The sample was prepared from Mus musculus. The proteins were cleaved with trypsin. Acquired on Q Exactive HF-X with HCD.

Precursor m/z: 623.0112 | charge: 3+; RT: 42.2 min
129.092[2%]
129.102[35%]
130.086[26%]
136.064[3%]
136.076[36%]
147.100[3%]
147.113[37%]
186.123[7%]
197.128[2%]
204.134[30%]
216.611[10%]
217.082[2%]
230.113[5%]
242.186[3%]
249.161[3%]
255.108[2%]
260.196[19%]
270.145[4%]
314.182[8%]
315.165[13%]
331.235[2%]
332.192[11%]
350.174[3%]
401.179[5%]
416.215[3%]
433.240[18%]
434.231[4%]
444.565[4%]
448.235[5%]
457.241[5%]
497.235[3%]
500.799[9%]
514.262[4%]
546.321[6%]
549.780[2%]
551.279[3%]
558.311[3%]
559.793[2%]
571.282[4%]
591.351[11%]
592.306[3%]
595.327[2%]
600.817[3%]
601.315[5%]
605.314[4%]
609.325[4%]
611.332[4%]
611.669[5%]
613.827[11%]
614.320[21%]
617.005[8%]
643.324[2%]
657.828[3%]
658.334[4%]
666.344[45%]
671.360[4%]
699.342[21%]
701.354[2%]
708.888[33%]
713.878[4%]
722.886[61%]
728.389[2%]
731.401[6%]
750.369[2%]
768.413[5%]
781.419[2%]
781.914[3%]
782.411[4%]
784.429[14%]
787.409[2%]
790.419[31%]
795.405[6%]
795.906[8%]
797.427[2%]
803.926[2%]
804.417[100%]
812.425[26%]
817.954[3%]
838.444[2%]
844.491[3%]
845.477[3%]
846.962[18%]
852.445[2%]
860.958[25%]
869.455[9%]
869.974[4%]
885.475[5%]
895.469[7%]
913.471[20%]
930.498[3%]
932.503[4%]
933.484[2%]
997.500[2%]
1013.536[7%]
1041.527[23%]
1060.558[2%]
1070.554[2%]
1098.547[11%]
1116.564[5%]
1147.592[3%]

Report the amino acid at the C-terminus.
Lysine (K)

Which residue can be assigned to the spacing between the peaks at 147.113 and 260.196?
Gap: 113.083 | Match: leucine or isoleucine (L/I) | Residue mass: 113.084

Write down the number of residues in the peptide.
It has 15 residues.

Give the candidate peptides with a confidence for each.
QERISRYQGVNLYIK
Certainty: almost certain
Other possibilities: nothing close

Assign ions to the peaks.
129.102 y1-H2O, 130.086 y1-NH3, 136.076 immonium Y, 147.113 y1, 230.113 a2, 242.186 y2-H2O, 260.196 y2, 551.279 b9-NH3(2+), 559.793 b9(2+), 609.325 b10(2+), 614.320 b5, 617.005 parent-H2O(3+), 657.828 b11-NH3(2+), 658.334 b11-NH3(2+) isotope, 666.344 b11(2+), 713.878 b12-H2O(2+), 722.886 b12(2+), 795.405 b13-H2O(2+), 795.906 b13-NH3(2+), 804.417 b13(2+), 852.445 b14-NH3(2+), 860.958 b14(2+), 869.974 y14(2+), 933.484 b7

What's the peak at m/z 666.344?
mz=666.344; ion=b11(2+); description=the first 11 residues (QERISRYQGVN), charge 2+

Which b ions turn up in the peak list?
b5, b7, b9, b10, b11, b12, b13 and b14.

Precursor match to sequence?
The calculated m/z equals 623.0110; accordingly, the error equals +0.3 ppm.

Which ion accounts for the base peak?
m/z 804.417 is due to b13(2+), that is, the first 13 residues (QERISRYQGVNLY), charge 2+.